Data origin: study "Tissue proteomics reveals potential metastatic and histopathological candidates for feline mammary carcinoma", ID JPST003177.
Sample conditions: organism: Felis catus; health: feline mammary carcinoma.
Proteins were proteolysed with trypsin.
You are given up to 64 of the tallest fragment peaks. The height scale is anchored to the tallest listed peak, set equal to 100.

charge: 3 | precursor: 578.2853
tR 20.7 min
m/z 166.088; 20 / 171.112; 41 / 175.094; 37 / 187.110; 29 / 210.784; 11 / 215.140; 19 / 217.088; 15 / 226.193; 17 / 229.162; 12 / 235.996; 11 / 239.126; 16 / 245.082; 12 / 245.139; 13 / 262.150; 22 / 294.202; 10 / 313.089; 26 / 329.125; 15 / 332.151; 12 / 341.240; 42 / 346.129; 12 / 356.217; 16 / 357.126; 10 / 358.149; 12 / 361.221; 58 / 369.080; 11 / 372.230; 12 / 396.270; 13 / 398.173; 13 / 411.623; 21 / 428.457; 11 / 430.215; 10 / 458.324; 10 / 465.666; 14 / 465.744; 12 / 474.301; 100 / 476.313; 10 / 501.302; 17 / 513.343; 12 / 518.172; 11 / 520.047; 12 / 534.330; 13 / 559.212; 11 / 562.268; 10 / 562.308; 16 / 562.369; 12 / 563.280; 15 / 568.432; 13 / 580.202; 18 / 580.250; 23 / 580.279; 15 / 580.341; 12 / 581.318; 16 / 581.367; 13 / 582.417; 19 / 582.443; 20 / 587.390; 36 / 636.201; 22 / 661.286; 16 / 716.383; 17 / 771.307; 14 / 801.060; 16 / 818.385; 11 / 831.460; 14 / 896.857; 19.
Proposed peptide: GLGTDEDTLDEILVSR
Match confidence: probable, 90%
Modifications: none | Precursor mass error: -10.7 ppm | Share of listed intensity explained: 28% | Cleavages seen: 6 of 15 | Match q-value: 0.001 | Observed mass: 1731.834 Da
Peak labels: y2 at 262.150 | y3 at 361.221 | y4 at 474.301 | y5 at 587.390 | y5++ at 294.202 | y7 at 831.460 | b2 at 171.112 | b8-H2O at 771.307 | internal TDE at 346.129 | internal EIL at 356.217